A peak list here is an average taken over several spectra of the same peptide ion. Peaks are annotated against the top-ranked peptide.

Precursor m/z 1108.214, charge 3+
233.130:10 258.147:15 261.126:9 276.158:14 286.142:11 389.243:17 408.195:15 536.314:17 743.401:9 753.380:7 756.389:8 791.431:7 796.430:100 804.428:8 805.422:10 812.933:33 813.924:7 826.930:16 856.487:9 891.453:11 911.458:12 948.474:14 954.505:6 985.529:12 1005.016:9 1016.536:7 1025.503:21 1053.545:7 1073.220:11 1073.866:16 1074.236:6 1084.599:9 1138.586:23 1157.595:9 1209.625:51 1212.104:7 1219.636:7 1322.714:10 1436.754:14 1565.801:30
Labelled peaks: 276.158 y2 +EK; 389.243 y3 +I; 536.314 y4 +F; 796.430 y6 +PY; 911.458 y7 +D; 1025.503 y8 +N; 1138.586 y9 +L; 1209.625 y10 +A; 1322.714 y11 +I; 1436.754 y12 +N; 1565.801 y13 +E; 258.147 y2-H2O; 233.130 internal PY-CO; 261.126 internal PY; 408.195 internal PYF
Shortlist:
* [Succinyl]-ELGTKDDLLEVAMELENIALNDPYFIEK	0.90
Theoretical neutral mass: 3321.6214 Da; Explained intensity: 58%; Bond coverage: 11 of 27; Protein: Citrate synthase (gltA, P0ABH7); Position in protein: 329-356; Taxon: Escherichia coli

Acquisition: Organism: Escherichia coli. Ions fragmented via HCD.